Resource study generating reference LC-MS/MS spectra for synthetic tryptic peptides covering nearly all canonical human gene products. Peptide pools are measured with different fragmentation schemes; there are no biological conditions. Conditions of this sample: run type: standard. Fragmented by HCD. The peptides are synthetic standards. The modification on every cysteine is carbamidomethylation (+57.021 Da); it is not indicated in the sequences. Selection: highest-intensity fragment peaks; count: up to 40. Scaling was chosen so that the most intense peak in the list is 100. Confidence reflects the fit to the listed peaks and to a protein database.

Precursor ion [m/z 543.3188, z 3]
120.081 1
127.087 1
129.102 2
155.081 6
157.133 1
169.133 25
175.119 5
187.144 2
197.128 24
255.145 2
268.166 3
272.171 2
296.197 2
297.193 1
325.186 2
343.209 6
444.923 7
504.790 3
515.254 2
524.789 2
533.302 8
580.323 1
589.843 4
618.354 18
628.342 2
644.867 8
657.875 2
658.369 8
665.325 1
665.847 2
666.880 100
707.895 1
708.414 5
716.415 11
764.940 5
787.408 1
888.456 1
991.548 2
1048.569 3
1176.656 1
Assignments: y12^2 at 666.88; a2 at 169.13; b2 at 197.13; y11^2 at 618.35; y13^2 at 716.42; y12-NH3^2 at 658.37; y9^2 at 533.30; y12^3 at 444.92; int(PG) at 155.08; y14^2 at 764.94; y6-NH3 at 708.41; y1 at 175.12; y10^2 at 589.84; y9-NH3 at 1048.57; y8^2 at 504.79; int(PGL) at 268.17; int(PGLG) at 325.19; b3 at 296.20; y8-NH3 at 991.55; y12-H2O^2 at 657.88; y2-NH3 at 255.15; y9-NH3^2 at 524.79; y2 at 272.17; y13-NH3^2 at 707.90; int(PG-CO) at 127.09
Proposed sequence: VPVPGLGPWPRVTPR
ID confidence: 0.99
Mods: none; Monoisotopic mass: 1626.9358 Da
Apparently also in the isolation window: TLGRFPDTLLGDPAR (3+, m/z 543.63): y3 at 343.21; y5 at 515.25; y6 at 628.34; b7 at 787.41; b8 at 888.46